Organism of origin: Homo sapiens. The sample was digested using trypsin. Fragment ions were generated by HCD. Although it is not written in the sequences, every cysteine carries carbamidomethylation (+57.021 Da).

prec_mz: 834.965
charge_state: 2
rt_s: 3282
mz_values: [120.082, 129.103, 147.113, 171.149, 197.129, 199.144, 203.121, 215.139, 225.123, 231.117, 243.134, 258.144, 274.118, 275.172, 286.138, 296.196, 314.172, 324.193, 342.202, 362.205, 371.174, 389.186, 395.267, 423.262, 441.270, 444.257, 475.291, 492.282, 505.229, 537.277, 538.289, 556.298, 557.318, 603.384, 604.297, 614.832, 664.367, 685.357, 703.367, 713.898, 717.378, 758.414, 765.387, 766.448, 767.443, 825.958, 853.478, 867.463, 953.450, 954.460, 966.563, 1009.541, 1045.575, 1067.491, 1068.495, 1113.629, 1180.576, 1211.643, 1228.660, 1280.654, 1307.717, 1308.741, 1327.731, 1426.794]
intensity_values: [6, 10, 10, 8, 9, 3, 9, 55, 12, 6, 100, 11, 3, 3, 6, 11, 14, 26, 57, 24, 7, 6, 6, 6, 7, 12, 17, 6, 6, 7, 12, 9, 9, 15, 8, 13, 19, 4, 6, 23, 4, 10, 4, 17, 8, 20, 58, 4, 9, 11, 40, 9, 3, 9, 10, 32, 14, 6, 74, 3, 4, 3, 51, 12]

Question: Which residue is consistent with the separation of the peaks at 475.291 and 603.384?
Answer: The gap amounts to 128.093; the matching residue is lysine (K) at residue mass 128.095.

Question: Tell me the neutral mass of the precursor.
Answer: The calculation (m/z − 1.00728) × 2 returns 1667.915 Da.

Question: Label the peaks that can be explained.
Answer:
- 147.113: y1
- 275.172: y2
- 362.205: y3
- 475.291: y4
- 603.384: y5
- 766.448: y6
- 853.478: y7
- 966.563: y8
- 1113.629: y9
- 557.318: y9(2+)
- 1228.660: y10
- 614.832: y10(2+)
- 1327.731: y11
- 664.367: y11(2+)
- 1426.794: y12
- 713.898: y12(2+)
- 243.134: b2
- 342.202: b3
- 441.270: b4
- 556.298: b5
- 703.367: b6
- 1307.717: b11
- 129.103: y1-H2O
- 258.144: y2-NH3
- 225.123: b2-H2O
- 324.193: b3-H2O
- 423.262: b4-H2O
- 538.289: b5-H2O
- 685.357: b6-H2O
- 215.139: a2
- 825.958: precursor-H2O(2+)
- 171.149: int(VV-CO)
- 199.144: int(VV)
- 314.172: int(VVD)
- 492.282: int(LSYK)
- 120.082: imm F

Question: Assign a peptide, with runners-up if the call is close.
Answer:
  ELVVDFLSYKLSQK - near certain

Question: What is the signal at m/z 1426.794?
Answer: m/z 1426.794 = y12; the last 12 residues (VVDFLSYKLSQK), charge 1+.

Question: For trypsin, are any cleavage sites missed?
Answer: Yes; the enzyme missed 1, after K10.

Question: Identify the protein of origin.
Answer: Bcl-2-like protein 1 (BCL2L1, Q07817), residues 7 to 20.

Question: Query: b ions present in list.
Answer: b2, b3, b4, b5, b6 and b11.